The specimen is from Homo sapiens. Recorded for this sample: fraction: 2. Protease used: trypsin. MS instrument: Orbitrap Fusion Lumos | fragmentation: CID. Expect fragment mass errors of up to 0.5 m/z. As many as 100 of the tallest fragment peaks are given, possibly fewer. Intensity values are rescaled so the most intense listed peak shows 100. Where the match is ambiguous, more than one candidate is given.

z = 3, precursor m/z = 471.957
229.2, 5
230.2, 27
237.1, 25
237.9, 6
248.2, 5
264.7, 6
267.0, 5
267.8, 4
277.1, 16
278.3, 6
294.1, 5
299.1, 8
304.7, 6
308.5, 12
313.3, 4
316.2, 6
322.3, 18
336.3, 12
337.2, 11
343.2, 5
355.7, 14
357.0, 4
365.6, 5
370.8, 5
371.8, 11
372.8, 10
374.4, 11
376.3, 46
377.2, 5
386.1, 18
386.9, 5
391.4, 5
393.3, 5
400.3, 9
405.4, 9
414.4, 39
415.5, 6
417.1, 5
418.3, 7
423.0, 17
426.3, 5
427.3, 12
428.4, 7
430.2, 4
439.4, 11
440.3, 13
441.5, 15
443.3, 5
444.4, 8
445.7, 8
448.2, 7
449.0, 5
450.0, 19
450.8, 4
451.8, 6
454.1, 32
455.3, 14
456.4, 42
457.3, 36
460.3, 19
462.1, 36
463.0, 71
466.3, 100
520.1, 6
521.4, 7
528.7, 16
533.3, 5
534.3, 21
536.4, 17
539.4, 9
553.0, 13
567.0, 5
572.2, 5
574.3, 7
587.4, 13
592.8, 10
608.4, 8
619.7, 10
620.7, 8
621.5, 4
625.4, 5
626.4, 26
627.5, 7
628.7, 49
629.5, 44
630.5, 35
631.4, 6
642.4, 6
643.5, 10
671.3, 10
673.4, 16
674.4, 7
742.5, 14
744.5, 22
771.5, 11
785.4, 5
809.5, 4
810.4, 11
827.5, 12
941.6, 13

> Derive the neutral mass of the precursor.
The value is 1412.849 Da, the product of (m/z − 1.00728) and 3.

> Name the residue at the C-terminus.
That is lysine (K).

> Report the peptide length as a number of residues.
A total of 9 residues.

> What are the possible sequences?
[+229.1629]-RAVSPSNPK[+229.1629]
Match confidence: 0.99
Alternatives: none found

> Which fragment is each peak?
y1 376.3; y3 587.4; y5 771.5; b4 643.5; b4++ 322.3; b5++ 370.8; b6 827.5; b6++ 414.4; b7 941.6; b2-H2O 439.4; b2-NH3 440.3; b3-NH3 539.4; b1 or y5++ 386.1; parent-H2O+++ 466.3; y1 iso1 377.2

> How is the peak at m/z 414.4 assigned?
At m/z 414.4: b6++, corresponding to the first 6 residues (RAVSPS), charge 2+.